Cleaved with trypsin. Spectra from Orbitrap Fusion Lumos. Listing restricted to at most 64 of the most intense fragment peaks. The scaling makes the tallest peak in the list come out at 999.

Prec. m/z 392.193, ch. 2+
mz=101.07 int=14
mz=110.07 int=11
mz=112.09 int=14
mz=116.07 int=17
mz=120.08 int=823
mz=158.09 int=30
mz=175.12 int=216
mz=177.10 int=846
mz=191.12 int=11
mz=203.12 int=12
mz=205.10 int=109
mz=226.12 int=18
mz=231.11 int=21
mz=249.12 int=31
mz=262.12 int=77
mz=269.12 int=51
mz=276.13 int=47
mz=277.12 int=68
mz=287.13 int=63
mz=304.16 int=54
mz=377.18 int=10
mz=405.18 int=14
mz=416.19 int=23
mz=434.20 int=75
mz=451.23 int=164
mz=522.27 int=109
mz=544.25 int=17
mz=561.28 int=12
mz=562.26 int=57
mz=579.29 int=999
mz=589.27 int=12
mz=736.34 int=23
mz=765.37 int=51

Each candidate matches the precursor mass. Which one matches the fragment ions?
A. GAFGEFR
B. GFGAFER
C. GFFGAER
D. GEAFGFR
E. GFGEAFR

B, which is GFGAFER. Matched b and y fragment ions: 3 for A, 7 for B, 4 for C, 2 for D and 5 for E.

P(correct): 99%
Assigned peaks:
175.12  y1
304.16  y2
451.23  y3
522.27  y4
579.29  y5
205.10  b2
262.12  b3
158.09  y1-NH3
287.13  y2-NH3
434.20  y3-NH3
561.28  y5-H2O
562.26  y5-NH3
177.10  a2
249.12  internal FE-CO
276.13  internal FGA
277.12  internal FE
405.18  internal GAFE
112.09  imm(R-NH3)
120.08  imm(F)